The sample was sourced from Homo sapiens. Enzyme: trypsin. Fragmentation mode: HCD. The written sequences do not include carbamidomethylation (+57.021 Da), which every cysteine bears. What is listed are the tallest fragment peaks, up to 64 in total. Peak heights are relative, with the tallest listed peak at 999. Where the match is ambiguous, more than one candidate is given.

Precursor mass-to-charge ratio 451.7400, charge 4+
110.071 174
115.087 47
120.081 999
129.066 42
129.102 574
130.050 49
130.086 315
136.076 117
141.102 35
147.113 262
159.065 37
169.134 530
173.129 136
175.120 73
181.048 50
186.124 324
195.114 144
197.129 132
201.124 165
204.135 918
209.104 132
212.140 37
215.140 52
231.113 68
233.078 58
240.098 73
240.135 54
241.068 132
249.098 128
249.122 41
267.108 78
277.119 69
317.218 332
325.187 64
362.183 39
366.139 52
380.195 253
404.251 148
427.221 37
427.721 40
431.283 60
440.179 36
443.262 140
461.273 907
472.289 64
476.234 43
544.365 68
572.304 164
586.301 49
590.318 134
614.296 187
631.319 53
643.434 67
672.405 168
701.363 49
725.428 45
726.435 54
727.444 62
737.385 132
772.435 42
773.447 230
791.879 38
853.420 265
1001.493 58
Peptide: LEHAYKPVQFEGSLGK with an M+1 precursor (80%); LEHAYKPVQ[Deamidated]FEGSLGK (5%)
Either deamidation, or the instrument picked a heavier isotope.
Protein: Protein PAT1 homolog 1 (PATL1, Q86TB9); Position in protein: 469-484; Protein's organism: Homo sapiens
Fragment annotation, assuming the first: 120.081 = imm. F, 204.135 = y2, 461.273 = y5, 129.102 = y1-18, 169.134 = internal PV-28, 317.218 = y3, 186.124 = y2-18, 130.086 = y1-17, 147.113 = y1, 380.195 = b3, 614.296 = b5, 110.071 = imm. H, 201.124 = internal SL, 572.304 = y6-18, 404.251 = y4, 443.262 = y5-18, 173.129 = internal SL-28, 590.318 = y6, 197.129 = internal PV, 737.385 = y7, 209.104 = internal HA, 249.098 = internal EH-18, 136.076 = imm. Y, 267.108 = internal EH, 277.119 = internal FE, 325.187 = internal PVQ, 215.140 = a2, 586.301 = a5, 249.122 = internal FE-28, 362.183 = b3-18